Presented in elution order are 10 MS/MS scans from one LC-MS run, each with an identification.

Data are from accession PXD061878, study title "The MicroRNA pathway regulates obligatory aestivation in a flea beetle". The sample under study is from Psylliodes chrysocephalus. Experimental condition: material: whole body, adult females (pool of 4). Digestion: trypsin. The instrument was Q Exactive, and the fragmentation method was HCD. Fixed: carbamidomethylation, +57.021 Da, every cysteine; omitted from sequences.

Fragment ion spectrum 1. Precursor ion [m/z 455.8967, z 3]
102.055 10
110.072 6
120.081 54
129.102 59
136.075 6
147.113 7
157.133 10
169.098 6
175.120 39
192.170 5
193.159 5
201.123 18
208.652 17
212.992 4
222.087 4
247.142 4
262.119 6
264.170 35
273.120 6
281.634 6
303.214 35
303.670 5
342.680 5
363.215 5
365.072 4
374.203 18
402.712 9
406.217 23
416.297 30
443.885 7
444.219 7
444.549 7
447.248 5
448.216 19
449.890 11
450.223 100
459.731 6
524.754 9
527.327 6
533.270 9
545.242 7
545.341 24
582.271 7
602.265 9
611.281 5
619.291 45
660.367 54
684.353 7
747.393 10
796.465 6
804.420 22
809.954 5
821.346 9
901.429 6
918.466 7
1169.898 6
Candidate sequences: {"KGDFNGSDEIKR": "99%"}
Fragment ions:
102.055 10 imm(E)
110.072 6 unknown
120.081 54 imm(F)
129.102 59 unknown
136.075 6 unknown
147.113 7 unknown
157.133 10 unknown
169.098 6 b2-NH3+
175.120 39 y1+
192.170 5 unknown
193.159 5 unknown
201.123 18 unknown
208.652 17 y3++
212.992 4 unknown
222.087 4 unknown
247.142 4 unknown
262.119 6 int(FN)
264.170 35 y4-H2O++
273.120 6 b5-NH3++
281.634 6 b5++
303.214 35 y2+
303.670 5 unknown
342.680 5 unknown
363.215 5 unknown
365.072 4 unknown
374.203 18 y6++
402.712 9 y7++
406.217 23 unknown
416.297 30 y3+
443.885 7 unknown
444.219 7 unknown
444.549 7 unknown
447.248 5 unknown
448.216 19 b4+
449.890 11 precursor-H2O+++
450.223 100 precursor-NH3+++
459.731 6 y8++
524.754 9 y9-NH3++
527.327 6 y4-H2O+
533.270 9 y9++
545.242 7 b5-NH3+
545.341 24 y4+
582.271 7 y10-NH3++
602.265 9 b6-NH3+
611.281 5 unknown
619.291 45 b6+
660.367 54 y5+
684.353 7 unknown
747.393 10 y6+
796.465 6 unknown
804.420 22 y7+
809.954 5 unknown
821.346 9 b8+
901.429 6 y8-NH3+
918.466 7 y8+
1169.898 6 unknown

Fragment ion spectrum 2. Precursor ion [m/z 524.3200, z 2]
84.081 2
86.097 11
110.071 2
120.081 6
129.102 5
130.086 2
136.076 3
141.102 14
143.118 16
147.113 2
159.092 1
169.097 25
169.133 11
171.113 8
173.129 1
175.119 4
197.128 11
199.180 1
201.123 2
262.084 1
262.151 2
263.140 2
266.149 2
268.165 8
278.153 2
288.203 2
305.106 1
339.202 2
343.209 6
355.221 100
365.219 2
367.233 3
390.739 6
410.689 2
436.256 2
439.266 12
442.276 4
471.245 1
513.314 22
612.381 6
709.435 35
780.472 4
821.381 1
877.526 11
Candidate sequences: {"AVPAPVAVPAR": "99%"}
Fragment ions:
84.081 2 unknown
86.097 11 unknown
110.071 2 unknown
120.081 6 unknown
129.102 5 unknown
130.086 2 unknown
136.076 3 unknown
141.102 14 int(PA-CO)
143.118 16 a2+
147.113 2 unknown
159.092 1 unknown
169.097 25 int(PA)
169.133 11 int(VP-CO)
171.113 8 b2+
173.129 1 unknown
175.119 4 y1+
197.128 11 int(VP)
199.180 1 unknown
201.123 2 unknown
262.084 1 unknown
262.151 2 unknown
263.140 2 unknown
266.149 2 int(PAP)
268.165 8 b3+
278.153 2 unknown
288.203 2 unknown
305.106 1 unknown
339.202 2 b4+
343.209 6 y3+
355.221 100 y7++
365.219 2 int(VPAP)
367.233 3 int(PVAV)
390.739 6 y8++
410.689 2 unknown
436.256 2 b5+
439.266 12 y9++
442.276 4 y4+
471.245 1 unknown
513.314 22 y5+
612.381 6 y6+
709.435 35 y7+
780.472 4 y8+
821.381 1 unknown
877.526 11 y9+

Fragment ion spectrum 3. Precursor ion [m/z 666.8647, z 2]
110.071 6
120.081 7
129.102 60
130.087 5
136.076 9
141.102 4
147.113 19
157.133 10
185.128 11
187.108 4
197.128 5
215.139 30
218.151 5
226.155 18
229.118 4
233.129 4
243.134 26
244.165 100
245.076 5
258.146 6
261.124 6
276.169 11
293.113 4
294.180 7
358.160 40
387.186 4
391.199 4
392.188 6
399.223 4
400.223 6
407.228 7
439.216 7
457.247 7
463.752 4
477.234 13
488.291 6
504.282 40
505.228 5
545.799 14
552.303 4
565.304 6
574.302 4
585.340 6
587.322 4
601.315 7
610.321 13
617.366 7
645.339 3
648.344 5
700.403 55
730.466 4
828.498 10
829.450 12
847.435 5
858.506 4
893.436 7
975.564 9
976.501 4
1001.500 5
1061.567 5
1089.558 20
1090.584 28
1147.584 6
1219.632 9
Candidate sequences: {"IEDFKPVPYPK": "99%"}
Fragment ions:
110.071 6 unknown
120.081 7 imm(F)
129.102 60 y1-H2O+
130.087 5 y1-NH3+
136.076 9 imm(Y)
141.102 4 unknown
147.113 19 y1+
157.133 10 unknown
185.128 11 unknown
187.108 4 unknown
197.128 5 int(PV)
215.139 30 a2+
218.151 5 unknown
226.155 18 y2-H2O+
229.118 4 unknown
233.129 4 int(PY-CO)
243.134 26 b2+
244.165 100 y2+
245.076 5 int(ED)
258.146 6 unknown
261.124 6 int(PY)
276.169 11 int(FK)
293.113 4 unknown
294.180 7 int(PVP)
358.160 40 b3+
387.186 4 unknown
391.199 4 int(DFK)
392.188 6 unknown
399.223 4 unknown
400.223 6 unknown
407.228 7 y3+
439.216 7 unknown
457.247 7 int(PVPY)
463.752 4 b8++
477.234 13 a4+
488.291 6 y8++
504.282 40 y4+
505.228 5 b4+
545.799 14 y9++
552.303 4 unknown
565.304 6 unknown
574.302 4 unknown
585.340 6 unknown
587.322 4 unknown
601.315 7 y10-H2O++
610.321 13 y10++
617.366 7 unknown
645.339 3 unknown
648.344 5 unknown
700.403 55 y6+
730.466 4 unknown
828.498 10 y7+
829.450 12 b7+
847.435 5 unknown
858.506 4 unknown
893.436 7 unknown
975.564 9 y8+
976.501 4 unknown
1001.500 5 unknown
1061.567 5 a9+
1089.558 20 b9+
1090.584 28 y9+
1147.584 6 unknown
1219.632 9 y10+

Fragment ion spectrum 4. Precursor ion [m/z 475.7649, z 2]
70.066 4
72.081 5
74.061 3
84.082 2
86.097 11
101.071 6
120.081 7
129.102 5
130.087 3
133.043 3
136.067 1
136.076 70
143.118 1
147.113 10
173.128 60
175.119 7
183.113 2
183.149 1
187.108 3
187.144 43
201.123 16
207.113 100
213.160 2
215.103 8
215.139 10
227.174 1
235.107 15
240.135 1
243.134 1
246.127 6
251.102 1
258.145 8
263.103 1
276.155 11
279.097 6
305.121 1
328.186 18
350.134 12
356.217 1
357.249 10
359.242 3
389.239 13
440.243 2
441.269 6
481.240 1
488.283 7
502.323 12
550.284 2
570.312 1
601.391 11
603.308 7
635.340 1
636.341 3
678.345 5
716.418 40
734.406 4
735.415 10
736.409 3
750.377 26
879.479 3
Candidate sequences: {"AYDVLLEK": "99%"}
Fragment ions:
70.066 4 unknown
72.081 5 imm(V)
74.061 3 unknown
84.082 2 imm(K-NH3)
86.097 11 imm(L/I)
101.071 6 unknown
120.081 7 unknown
129.102 5 y1-H2O+
130.087 3 y1-NH3+
133.043 3 unknown
136.067 1 unknown
136.076 70 imm(Y)
143.118 1 unknown
147.113 10 y1+
173.128 60 unknown
175.119 7 unknown
183.113 2 unknown
183.149 1 unknown
187.108 3 int(DV-CO)
187.144 43 unknown
201.123 16 unknown
207.113 100 a2+
213.160 2 int(VL)
215.103 8 int(DV)
215.139 10 int(LE-CO)
227.174 1 int(LL)
235.107 15 b2+
240.135 1 unknown
243.134 1 int(LE)
246.127 6 unknown
251.102 1 int(YD-CO)
258.145 8 y2-H2O+
263.103 1 unknown
276.155 11 y2+
279.097 6 int(YD)
305.121 1 unknown
328.186 18 int(DVL)
350.134 12 b3+
356.217 1 int(LLE)
357.249 10 unknown
359.242 3 unknown
389.239 13 y3+
440.243 2 y7++
441.269 6 int(DVLL)
481.240 1 unknown
488.283 7 unknown
502.323 12 y4+
550.284 2 unknown
570.312 1 unknown
601.391 11 y5+
603.308 7 unknown
635.340 1 unknown
636.341 3 unknown
678.345 5 unknown
716.418 40 y6+
734.406 4 unknown
735.415 10 unknown
736.409 3 unknown
750.377 26 unknown
879.479 3 y7+

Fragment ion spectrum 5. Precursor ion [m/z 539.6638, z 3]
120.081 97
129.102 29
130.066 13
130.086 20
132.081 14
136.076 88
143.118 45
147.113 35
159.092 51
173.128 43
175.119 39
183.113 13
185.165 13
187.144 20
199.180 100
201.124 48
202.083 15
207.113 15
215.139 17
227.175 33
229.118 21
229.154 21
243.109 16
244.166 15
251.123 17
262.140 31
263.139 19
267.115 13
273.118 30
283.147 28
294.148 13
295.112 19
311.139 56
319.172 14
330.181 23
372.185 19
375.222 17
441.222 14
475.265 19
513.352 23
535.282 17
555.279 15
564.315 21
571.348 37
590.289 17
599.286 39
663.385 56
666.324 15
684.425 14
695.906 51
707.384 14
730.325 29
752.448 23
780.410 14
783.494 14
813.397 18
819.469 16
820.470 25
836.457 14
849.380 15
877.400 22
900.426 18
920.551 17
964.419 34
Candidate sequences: {"ILSNAVVHVIPVIDK": "99%"}
Fragment ions:
120.081 97 unknown
129.102 29 y1-H2O+
130.066 13 unknown
130.086 20 y1-NH3+
132.081 14 unknown
136.076 88 unknown
143.118 45 unknown
147.113 35 y1+
159.092 51 unknown
173.128 43 unknown
175.119 39 unknown
183.113 13 unknown
185.165 13 unknown
187.144 20 unknown
199.180 100 a2+
201.124 48 unknown
202.083 15 unknown
207.113 15 unknown
215.139 17 unknown
227.175 33 b2+
229.118 21 unknown
229.154 21 unknown
243.109 16 unknown
244.166 15 unknown
251.123 17 unknown
262.140 31 y2+
263.139 19 unknown
267.115 13 unknown
273.118 30 int(SNA)
283.147 28 unknown
294.148 13 unknown
295.112 19 unknown
311.139 56 unknown
319.172 14 unknown
330.181 23 unknown
372.185 19 int(SNAV)
375.222 17 y3+
441.222 14 unknown
475.265 19 unknown
513.352 23 unknown
535.282 17 unknown
555.279 15 unknown
564.315 21 unknown
571.348 37 y5+
590.289 17 unknown
599.286 39 unknown
663.385 56 unknown
666.324 15 unknown
684.425 14 y6+
695.906 51 y13++
707.384 14 unknown
730.325 29 unknown
752.448 23 y14++
780.410 14 unknown
783.494 14 y7+
813.397 18 unknown
819.469 16 unknown
820.470 25 unknown
836.457 14 unknown
849.380 15 unknown
877.400 22 unknown
900.426 18 unknown
920.551 17 y8+
964.419 34 unknown

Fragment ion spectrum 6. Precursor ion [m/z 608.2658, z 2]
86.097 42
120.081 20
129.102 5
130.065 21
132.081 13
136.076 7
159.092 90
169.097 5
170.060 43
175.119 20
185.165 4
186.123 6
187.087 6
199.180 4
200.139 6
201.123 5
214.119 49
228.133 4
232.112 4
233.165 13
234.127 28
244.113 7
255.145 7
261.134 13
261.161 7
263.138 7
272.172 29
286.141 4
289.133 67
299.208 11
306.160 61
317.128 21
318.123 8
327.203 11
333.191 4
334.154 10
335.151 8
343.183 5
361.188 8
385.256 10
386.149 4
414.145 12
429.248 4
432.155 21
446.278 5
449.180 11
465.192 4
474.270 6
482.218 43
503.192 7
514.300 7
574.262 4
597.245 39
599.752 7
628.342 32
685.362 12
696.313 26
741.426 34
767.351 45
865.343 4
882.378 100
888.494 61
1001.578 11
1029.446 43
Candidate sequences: {"WFDAVDFCR": "99%"}
Fragment ions:
86.097 42 unknown
120.081 20 imm(F)
129.102 5 unknown
130.065 21 unknown
132.081 13 unknown
136.076 7 unknown
159.092 90 imm(W)
169.097 5 unknown
170.060 43 unknown
175.119 20 y1+
185.165 4 unknown
186.123 6 unknown
187.087 6 unknown
199.180 4 unknown
200.139 6 unknown
201.123 5 unknown
214.119 49 unknown
228.133 4 unknown
232.112 4 unknown
233.165 13 unknown
234.127 28 unknown
244.113 7 unknown
255.145 7 unknown
261.134 13 unknown
261.161 7 unknown
263.138 7 unknown
272.172 29 unknown
286.141 4 int(DAV)
289.133 67 unknown
299.208 11 unknown
306.160 61 a2+
317.128 21 unknown
318.123 8 y2-NH3+
327.203 11 unknown
333.191 4 unknown
334.154 10 b2+
335.151 8 y2+
343.183 5 unknown
361.188 8 unknown
385.256 10 unknown
386.149 4 unknown
414.145 12 unknown
429.248 4 unknown
432.155 21 unknown
446.278 5 unknown
449.180 11 b3+
465.192 4 y3-NH3+
474.270 6 unknown
482.218 43 y3+
503.192 7 unknown
514.300 7 unknown
574.262 4 unknown
597.245 39 y4+
599.752 7 precursor-NH3++
628.342 32 unknown
685.362 12 unknown
696.313 26 y5+
741.426 34 unknown
767.351 45 y6+
865.343 4 y7-NH3+
882.378 100 y7+
888.494 61 unknown
1001.578 11 unknown
1029.446 43 y8+

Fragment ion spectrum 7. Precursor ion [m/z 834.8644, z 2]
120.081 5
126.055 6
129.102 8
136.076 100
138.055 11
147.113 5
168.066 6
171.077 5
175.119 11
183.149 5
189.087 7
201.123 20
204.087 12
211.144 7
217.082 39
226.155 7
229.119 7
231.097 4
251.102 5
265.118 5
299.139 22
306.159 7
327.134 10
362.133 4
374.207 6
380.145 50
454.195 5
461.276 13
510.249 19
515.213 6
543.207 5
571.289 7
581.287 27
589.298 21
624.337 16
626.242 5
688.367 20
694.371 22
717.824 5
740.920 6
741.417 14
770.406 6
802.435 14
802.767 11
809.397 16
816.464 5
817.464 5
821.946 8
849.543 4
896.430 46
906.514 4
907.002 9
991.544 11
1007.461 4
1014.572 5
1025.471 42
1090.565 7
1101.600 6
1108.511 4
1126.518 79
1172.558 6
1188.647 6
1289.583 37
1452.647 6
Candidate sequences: {"TDYYTESDIAGFMR": "99%"}
Fragment ions:
120.081 5 imm(F)
126.055 6 unknown
129.102 8 unknown
136.076 100 imm(Y)
138.055 11 unknown
147.113 5 unknown
168.066 6 unknown
171.077 5 unknown
175.119 11 y1+
183.149 5 unknown
189.087 7 a2+
201.123 20 int(DI-CO)
204.087 12 unknown
211.144 7 unknown
217.082 39 b2+
226.155 7 unknown
229.119 7 int(DI)
231.097 4 int(TE)
251.102 5 unknown
265.118 5 int(YT)
299.139 22 int(YY-CO)
306.159 7 y2+
327.134 10 int(YY)
362.133 4 b3-H2O+
374.207 6 unknown
380.145 50 b3+
454.195 5 unknown
461.276 13 unknown
510.249 19 y4+
515.213 6 a4+
543.207 5 b4+
571.289 7 unknown
581.287 27 y5+
589.298 21 unknown
624.337 16 unknown
626.242 5 b5-H2O+
688.367 20 unknown
694.371 22 y6+
717.824 5 y12-H2O++
740.920 6 unknown
741.417 14 unknown
770.406 6 unknown
802.435 14 unknown
802.767 11 unknown
809.397 16 y7+
816.464 5 unknown
817.464 5 unknown
821.946 8 unknown
849.543 4 unknown
896.430 46 y8+
906.514 4 unknown
907.002 9 unknown
991.544 11 unknown
1007.461 4 y9-H2O+
1014.572 5 unknown
1025.471 42 y9+
1090.565 7 unknown
1101.600 6 unknown
1108.511 4 y10-H2O+
1126.518 79 y10+
1172.558 6 unknown
1188.647 6 unknown
1289.583 37 y11+
1452.647 6 y12+

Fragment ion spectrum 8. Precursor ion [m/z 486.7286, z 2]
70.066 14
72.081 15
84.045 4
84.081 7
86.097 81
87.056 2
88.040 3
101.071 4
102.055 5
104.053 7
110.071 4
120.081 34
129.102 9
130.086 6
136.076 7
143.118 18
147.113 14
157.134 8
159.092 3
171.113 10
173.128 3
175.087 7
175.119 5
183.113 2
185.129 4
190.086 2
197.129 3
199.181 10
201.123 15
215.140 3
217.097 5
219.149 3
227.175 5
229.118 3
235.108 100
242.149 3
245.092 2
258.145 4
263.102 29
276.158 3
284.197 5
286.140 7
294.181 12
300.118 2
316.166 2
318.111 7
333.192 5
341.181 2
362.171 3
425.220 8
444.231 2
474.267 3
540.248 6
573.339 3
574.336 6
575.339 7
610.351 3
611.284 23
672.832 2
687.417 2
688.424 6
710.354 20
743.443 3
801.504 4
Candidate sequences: {"DFVADMFK": "99%"}
Fragment ions:
70.066 14 unknown
72.081 15 imm(V)
84.045 4 unknown
84.081 7 imm(K-NH3)
86.097 81 unknown
87.056 2 unknown
88.040 3 a1+
101.071 4 unknown
102.055 5 unknown
104.053 7 imm(M)
110.071 4 unknown
120.081 34 imm(F)
129.102 9 y1-H2O+
130.086 6 y1-NH3+
136.076 7 unknown
143.118 18 int(VA-CO)
147.113 14 y1+
157.134 8 unknown
159.092 3 unknown
171.113 10 int(VA)
173.128 3 unknown
175.087 7 unknown
175.119 5 unknown
183.113 2 unknown
185.129 4 unknown
190.086 2 unknown
197.129 3 unknown
199.181 10 unknown
201.123 15 unknown
215.140 3 unknown
217.097 5 unknown
219.149 3 unknown
227.175 5 unknown
229.118 3 unknown
235.108 100 a2+
242.149 3 unknown
245.092 2 b2-H2O+
258.145 4 unknown
263.102 29 b2+
276.158 3 unknown
284.197 5 unknown
286.140 7 int(VAD)
294.181 12 y2+
300.118 2 unknown
316.166 2 unknown
318.111 7 int(ADM)
333.192 5 unknown
341.181 2 unknown
362.171 3 b3+
425.220 8 y3+
444.231 2 unknown
474.267 3 unknown
540.248 6 y4+
573.339 3 unknown
574.336 6 unknown
575.339 7 unknown
610.351 3 unknown
611.284 23 y5+
672.832 2 unknown
687.417 2 unknown
688.424 6 unknown
710.354 20 y6+
743.443 3 unknown
801.504 4 unknown

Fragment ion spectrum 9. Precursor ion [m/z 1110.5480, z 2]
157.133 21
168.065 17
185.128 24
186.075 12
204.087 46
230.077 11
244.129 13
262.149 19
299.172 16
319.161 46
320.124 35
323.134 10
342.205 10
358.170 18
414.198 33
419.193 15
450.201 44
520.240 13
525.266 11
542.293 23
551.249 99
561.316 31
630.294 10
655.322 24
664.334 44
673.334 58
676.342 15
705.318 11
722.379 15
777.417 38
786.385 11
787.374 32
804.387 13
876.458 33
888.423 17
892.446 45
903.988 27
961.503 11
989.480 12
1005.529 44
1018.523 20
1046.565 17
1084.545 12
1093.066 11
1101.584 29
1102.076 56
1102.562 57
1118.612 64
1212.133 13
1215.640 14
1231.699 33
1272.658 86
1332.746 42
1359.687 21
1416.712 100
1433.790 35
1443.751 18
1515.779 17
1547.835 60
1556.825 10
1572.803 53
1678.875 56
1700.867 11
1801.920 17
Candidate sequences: {"GDFVTQGVGSPEGISIDWISR": "99%"}
Fragment ions:
157.133 21 unknown
168.065 17 unknown
185.128 24 unknown
186.075 12 unknown
204.087 46 unknown
230.077 11 unknown
244.129 13 int(VGS)
262.149 19 y2+
299.172 16 unknown
319.161 46 unknown
320.124 35 b3+
323.134 10 unknown
342.205 10 unknown
358.170 18 unknown
414.198 33 unknown
419.193 15 b4+
450.201 44 unknown
520.240 13 b5+
525.266 11 unknown
542.293 23 unknown
551.249 99 unknown
561.316 31 y4+
630.294 10 b6-H2O+
655.322 24 unknown
664.334 44 unknown
673.334 58 unknown
676.342 15 y5+
705.318 11 b7+
722.379 15 unknown
777.417 38 unknown
786.385 11 b8-H2O+
787.374 32 unknown
804.387 13 b8+
876.458 33 y7+
888.423 17 unknown
892.446 45 y17-H2O++
903.988 27 unknown
961.503 11 unknown
989.480 12 unknown
1005.529 44 unknown
1018.523 20 unknown
1046.565 17 y9+
1084.545 12 unknown
1093.066 11 unknown
1101.584 29 unknown
1102.076 56 unknown
1102.562 57 unknown
1118.612 64 unknown
1212.133 13 unknown
1215.640 14 unknown
1231.699 33 unknown
1272.658 86 y11+
1332.746 42 unknown
1359.687 21 y12+
1416.712 100 y13+
1433.790 35 unknown
1443.751 18 unknown
1515.779 17 y14+
1547.835 60 unknown
1556.825 10 unknown
1572.803 53 y15+
1678.875 56 unknown
1700.867 11 y16+
1801.920 17 y17+

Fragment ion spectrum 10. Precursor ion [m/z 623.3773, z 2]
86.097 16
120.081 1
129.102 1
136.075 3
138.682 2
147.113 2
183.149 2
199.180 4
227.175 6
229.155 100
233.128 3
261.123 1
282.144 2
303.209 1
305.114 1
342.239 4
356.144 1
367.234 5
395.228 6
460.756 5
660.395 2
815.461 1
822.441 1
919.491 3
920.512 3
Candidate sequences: {"LLVPYLAESIK": "90%"}
Fragment ions:
86.097 16 imm(L/I)
120.081 1 unknown
129.102 1 y1-H2O+
136.075 3 imm(Y)
138.682 2 unknown
147.113 2 y1+
183.149 2 unknown
199.180 4 a2+
227.175 6 b2+
229.155 100 unknown
233.128 3 unknown
261.123 1 unknown
282.144 2 unknown
303.209 1 unknown
305.114 1 unknown
342.239 4 unknown
356.144 1 unknown
367.234 5 unknown
395.228 6 unknown
460.756 5 y8++
660.395 2 y6+
815.461 1 unknown
822.441 1 unknown
919.491 3 unknown
920.512 3 y8+